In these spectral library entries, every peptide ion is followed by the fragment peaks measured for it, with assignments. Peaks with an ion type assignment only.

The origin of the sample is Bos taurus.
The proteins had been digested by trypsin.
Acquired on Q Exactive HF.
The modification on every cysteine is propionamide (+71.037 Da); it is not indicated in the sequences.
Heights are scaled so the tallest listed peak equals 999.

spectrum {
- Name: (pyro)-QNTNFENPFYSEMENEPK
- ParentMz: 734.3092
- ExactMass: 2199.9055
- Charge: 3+
mass/charge;Intensity;ion
199.072;80;int(SE-H2O)
216.098;171;int(NT)
217.081;110;int(SE)
217.133;437;int(PF-CO)
226.082;309;b2
226.155;85;y2-H2O
244.093;135;int(EN)
244.165;750;y2
245.129;170;int(PF)
277.118;99;int(FE)
299.137;98;a3
309.118;114;b3-H2O
327.130;167;b3
355.199;163;y3-H2O
359.171;90;int(NPF)
391.163;182;int(NFE)
423.159;319;b4-H2O
424.148;183;b4-NH3
441.171;410;b4
470.220;80;y4-NH3
487.251;290;y4
560.248;92;a5
571.218;96;b5-NH3
588.241;894;b5
616.292;261;y5
685.799;106;y11^2
700.263;206;b6-NH3
747.332;551;y6
813.323;102;b7-H2O
814.302;255;b7-NH3
831.328;196;b7
876.377;260;y7
928.380;110;b8
963.407;999;y8
1108.458;146;y9-H2O
1126.472;890;y9
1370.596;116;y11
}
Assignment confidence: firm, 99%

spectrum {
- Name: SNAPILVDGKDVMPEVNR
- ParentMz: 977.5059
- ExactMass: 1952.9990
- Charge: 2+
mass/charge;Intensity;ion
183.150;161;int(PI-CO)
202.082;392;b2
211.143;128;int(PI)
273.119;175;b3
324.226;207;int(PIL)
483.254;169;b5
538.321;144;int(PILVD)
596.341;154;b6
614.324;572;y5
695.408;122;b7
736.376;296;y13^2
745.364;193;y6
841.451;999;y15^2
844.424;232;y7
876.959;204;y16^2
959.447;343;y8
1144.568;590;y10
1259.596;755;y11
1358.661;451;y12
1471.749;229;y13
}
Assignment confidence: firm, 99%